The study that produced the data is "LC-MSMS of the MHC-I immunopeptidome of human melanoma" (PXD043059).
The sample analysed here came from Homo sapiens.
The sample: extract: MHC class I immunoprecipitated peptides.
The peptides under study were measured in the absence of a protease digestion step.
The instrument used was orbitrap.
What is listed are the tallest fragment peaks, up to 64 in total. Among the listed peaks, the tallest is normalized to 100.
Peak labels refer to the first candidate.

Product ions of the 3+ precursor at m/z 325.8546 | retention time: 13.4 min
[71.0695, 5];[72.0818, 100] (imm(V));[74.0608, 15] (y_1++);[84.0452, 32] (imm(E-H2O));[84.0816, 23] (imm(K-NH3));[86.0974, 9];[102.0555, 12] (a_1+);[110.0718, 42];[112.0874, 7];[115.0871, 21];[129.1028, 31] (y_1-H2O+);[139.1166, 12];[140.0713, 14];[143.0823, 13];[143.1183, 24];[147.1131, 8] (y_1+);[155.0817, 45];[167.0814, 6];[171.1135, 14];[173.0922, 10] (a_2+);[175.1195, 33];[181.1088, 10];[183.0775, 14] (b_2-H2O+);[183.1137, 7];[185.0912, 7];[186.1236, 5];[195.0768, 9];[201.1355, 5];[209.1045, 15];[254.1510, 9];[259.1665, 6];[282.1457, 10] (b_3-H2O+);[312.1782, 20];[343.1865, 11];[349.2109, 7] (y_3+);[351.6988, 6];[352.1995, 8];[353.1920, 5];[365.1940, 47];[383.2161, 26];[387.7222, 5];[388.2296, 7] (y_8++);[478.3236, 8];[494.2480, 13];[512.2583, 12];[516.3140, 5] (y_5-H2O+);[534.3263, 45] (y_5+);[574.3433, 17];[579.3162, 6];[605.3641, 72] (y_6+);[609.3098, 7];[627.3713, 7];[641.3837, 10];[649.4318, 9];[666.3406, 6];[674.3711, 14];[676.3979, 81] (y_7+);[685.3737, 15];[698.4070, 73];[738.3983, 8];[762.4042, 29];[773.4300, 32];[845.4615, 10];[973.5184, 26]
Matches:
1. EAVAAGKTTK [almost certain, 99%]
PTMs: none
Matched intensity: 39%
Cleavages seen: 6 of 9
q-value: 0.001
Measured neutral mass: 974.542 Da
Stretches of unproven order: E1-A2, G6-K7